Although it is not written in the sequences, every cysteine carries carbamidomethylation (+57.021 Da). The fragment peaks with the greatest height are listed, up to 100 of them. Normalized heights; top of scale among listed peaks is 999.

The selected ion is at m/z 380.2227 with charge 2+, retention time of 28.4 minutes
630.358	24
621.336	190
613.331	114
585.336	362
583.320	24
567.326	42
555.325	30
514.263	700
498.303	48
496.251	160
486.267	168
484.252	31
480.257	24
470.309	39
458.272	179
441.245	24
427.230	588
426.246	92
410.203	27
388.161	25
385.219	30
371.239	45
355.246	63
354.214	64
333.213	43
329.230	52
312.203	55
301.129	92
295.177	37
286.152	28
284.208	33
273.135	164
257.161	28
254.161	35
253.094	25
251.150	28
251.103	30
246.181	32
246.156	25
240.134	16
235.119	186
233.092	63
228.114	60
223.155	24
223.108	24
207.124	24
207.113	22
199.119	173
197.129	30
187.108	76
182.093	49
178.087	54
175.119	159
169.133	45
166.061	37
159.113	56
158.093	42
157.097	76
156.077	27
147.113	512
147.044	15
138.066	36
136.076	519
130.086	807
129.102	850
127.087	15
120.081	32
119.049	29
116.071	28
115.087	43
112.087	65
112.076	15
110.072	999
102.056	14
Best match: KNPSSVK
Chance of being right: 55%
Could also be: none
Neutral mass: 758.431 Da
Peak assignments: 129.102 (y1-18), 130.086 (y1-17), 147.113 (y1), 246.181 (y2), 312.203 (a3), 333.213 (y3), 410.203 (b4-17), 427.230 (b4), 486.267 (a5), 496.251 (b5-18), 514.263 (b5), 585.336 (a6), 613.331 (b6)

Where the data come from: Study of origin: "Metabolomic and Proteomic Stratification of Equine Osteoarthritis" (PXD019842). The origin of the sample is Equus caballus. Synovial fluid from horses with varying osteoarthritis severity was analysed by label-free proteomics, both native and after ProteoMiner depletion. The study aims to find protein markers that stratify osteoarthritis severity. Sample conditions: material: synovial fluid; extract: ProteoMiner depleted. Digestion protease: trypsin. Recorded on Q Exactive.